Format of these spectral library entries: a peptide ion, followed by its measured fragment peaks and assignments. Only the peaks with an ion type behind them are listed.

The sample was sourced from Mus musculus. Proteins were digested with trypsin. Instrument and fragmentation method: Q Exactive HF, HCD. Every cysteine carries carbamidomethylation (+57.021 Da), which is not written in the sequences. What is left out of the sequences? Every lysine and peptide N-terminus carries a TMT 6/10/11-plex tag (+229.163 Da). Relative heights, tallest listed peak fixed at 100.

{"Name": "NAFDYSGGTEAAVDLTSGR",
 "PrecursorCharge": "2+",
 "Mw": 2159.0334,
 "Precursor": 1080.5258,
 "ions": {"136.076": [8, "immonium Y"],"158.093": [25, "y1-NH3"],"175.119": [26, "y1"],"215.114": [9, "y2-NH3"],"230.170": [78, "cleaved tag"],"232.140": [9, "y2"],"286.140": [7, "int AVD"],"302.136": [3, "int TEA"],"302.146": [13, "y3-NH3"],"316.218": [25, "a1"],"319.173": [12, "y3"],"344.213": [84, "b1"],"357.176": [3, "int AAVD"],"387.255": [31, "a2"],"403.194": [8, "y4-NH3"],"415.250": [45, "b2"],"420.220": [8, "y4"],"515.294": [12, "y5-H2O"],"533.305": [100, "y5"],"534.326": [6, "a3"],"562.320": [12, "b3"],"648.333": [10, "y6"],"660.319": [3, "b4-NH3"],"677.346": [71, "b4"],"812.414": [7, "a5"],"840.409": [13, "b5"],"889.476": [13, "y9"],"927.441": [8, "b6"],"984.462": [3, "b7"],"985.468": [3, "b7 isotope"],"1114.535": [3, "a9"],"1142.532": [3, "b9"],"1271.574": [6, "b10"],"1320.635": [6, "y14"],"1321.639": [10, "y14 isotope"],"1483.700": [10, "y15"]}}
How sure: 99%

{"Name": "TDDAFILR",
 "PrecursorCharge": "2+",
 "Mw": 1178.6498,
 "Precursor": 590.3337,
 "ions": {"120.081": [47, "immonium F"],"157.108": [6, "y1-H2O"],"158.092": [26, "y1-NH3"],"175.119": [100, "y1"],"191.118": [4, "int AF-CO"],"199.181": [5, "int IL-CO"],"219.113": [9, "int AF"],"227.175": [3, "int IL"],"230.170": [46, "cleaved tag"],"271.176": [18, "y2-NH3"],"288.203": [11, "y2"],"302.098": [8, "int DDA"],"303.223": [5, "a1"],"331.218": [6, "b1"],"332.197": [5, "int AFI"],"334.140": [7, "int DAF"],"384.260": [4, "y3-NH3"],"401.288": [6, "y3"],"446.245": [17, "b2"],"449.167": [4, "int DDAF"],"561.272": [64, "b3"],"604.313": [6, "a4"],"619.393": [52, "y5"],"632.309": [69, "b4"],"734.420": [22, "y6"],"751.383": [35, "a5"],"779.378": [57, "b5"],"849.447": [5, "y7"],"864.466": [4, "a6"],"892.461": [7, "b6"]}}
How sure: 99%

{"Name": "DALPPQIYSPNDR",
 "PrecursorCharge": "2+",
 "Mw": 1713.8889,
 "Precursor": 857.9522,
 "ions": {"136.076": [6, "immonium Y"],"158.093": [2, "y1-NH3"],"175.119": [46, "y1"],"212.103": [6, "int PN"],"226.119": [25, "int PQ"],"230.170": [29, "cleaved tag"],"290.146": [2, "y2"],"299.135": [10, "int SPN"],"323.171": [28, "int PPQ"],"327.130": [6, "int PND"],"339.203": [8, "int PQI"],"345.197": [67, "b1"],"387.162": [4, "y3-NH3"],"388.239": [52, "a2"],"416.234": [100, "b2"],"436.256": [15, "int LPPQ"],"484.216": [13, "y4-NH3"],"501.242": [17, "y4"],"501.323": [24, "a3"],"529.319": [52, "b3"],"571.246": [2, "y5-NH3"],"588.273": [9, "y5"],"599.320": [9, "int PPQIY"],"626.372": [5, "b4"],"686.351": [9, "int PPQIYS"],"751.336": [8, "y6"],"851.483": [9, "b6"],"864.421": [8, "y7"],"975.449": [3, "y8-NH3"],"992.479": [3, "y8"],"1089.536": [10, "y9"],"1168.571": [4, "y10-H2O"],"1169.558": [7, "y10-NH3"],"1186.585": [38, "y10"],"1370.707": [11, "y12"]}}
How sure: 99%

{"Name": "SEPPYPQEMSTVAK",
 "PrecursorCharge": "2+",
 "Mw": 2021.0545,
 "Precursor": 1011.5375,
 "ions": {"136.076": [18, "immonium Y"],"195.113": [5, "int PP"],"226.119": [18, "int PQ"],"230.170": [100, "cleaved tag"],"289.207": [13, "a1"],"317.202": [43, "b1"],"355.161": [32, "int PQE"],"358.176": [16, "int PPY"],"376.276": [34, "y1"],"418.250": [47, "a2"],"428.236": [4, "b2-H2O"],"446.245": [70, "b2"],"447.312": [22, "y2"],"486.202": [13, "int PQEM"],"543.298": [23, "b3"],"546.382": [14, "y3"],"647.428": [5, "y4"],"734.462": [13, "y5"],"775.420": [34, "a5"],"803.415": [16, "b5"],"865.502": [13, "y6"],"1105.570": [4, "y8-NH3"],"1201.639": [4, "y9-H2O"],"1219.656": [27, "y9"],"1559.793": [4, "y12-NH3"]}}
How sure: 99%

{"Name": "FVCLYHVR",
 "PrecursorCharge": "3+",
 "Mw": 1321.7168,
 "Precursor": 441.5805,
 "ions": {"120.081": [15, "immonium F"],"133.043": [49, "immonium C(cam)"],"136.076": [66, "immonium Y"],"157.108": [2, "y1-H2O"],"158.093": [10, "y1-NH3"],"175.119": [64, "y1"],"206.127": [11, "y3++"],"209.140": [26, "int HV-CO"],"230.170": [49, "cleaved tag"],"237.135": [24, "int HV"],"246.127": [5, "int CL-CO"],"257.161": [10, "y2-NH3"],"260.106": [2, "int VC"],"273.135": [8, "int YH-CO"],"274.122": [2, "int CL"],"274.187": [35, "y2"],"301.129": [38, "int YH"],"349.243": [28, "a1"],"377.238": [100, "b1"],"394.220": [17, "y3-NH3"],"400.198": [10, "int YHV"],"411.246": [45, "y3"],"414.214": [8, "int LYH"],"448.312": [21, "a2"],"476.307": [72, "b2"],"557.284": [5, "y4-NH3"],"574.310": [36, "y4"],"608.343": [21, "a3"],"636.338": [42, "b3"],"687.394": [9, "y5"],"721.428": [6, "a4"],"749.423": [5, "b4"],"847.425": [5, "y6"]}}
How sure: 99%

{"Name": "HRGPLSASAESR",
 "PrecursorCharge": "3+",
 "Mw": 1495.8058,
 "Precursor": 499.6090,
 "ions": {"155.082": [7, "int GP"],"157.109": [7, "y1-H2O"],"158.093": [31, "y1-NH3"],"159.077": [14, "int SA"],"175.119": [43, "y1"],"201.087": [6, "int AE"],"230.171": [38, "cleaved tag"],"245.125": [24, "y2-NH3"],"253.656": [9, "b2-NH3++"],"262.151": [100, "y2"],"262.168": [6, "b2++"],"282.166": [18, "b3-NH3++"],"288.119": [7, "int SAE"],"330.693": [5, "b4-NH3++"],"339.233": [7, "a1"],"367.229": [13, "b1"],"387.235": [4, "b5-NH3++"],"391.194": [6, "y3"],"439.264": [6, "b6++"],"462.231": [11, "y4"],"474.783": [10, "b7++"],"506.304": [14, "b2-NH3"],"509.294": [11, "b8-H2O++"],"518.299": [29, "b8++"],"549.263": [24, "y5"],"553.818": [8, "b9++"],"563.326": [56, "b3-NH3"],"618.339": [7, "b10++"],"620.300": [22, "y6"],"689.321": [5, "y7-H2O"],"707.332": [37, "y7"],"820.416": [11, "y8"],"917.469": [9, "y9"],"974.491": [18, "y10"]}}
How sure: 99%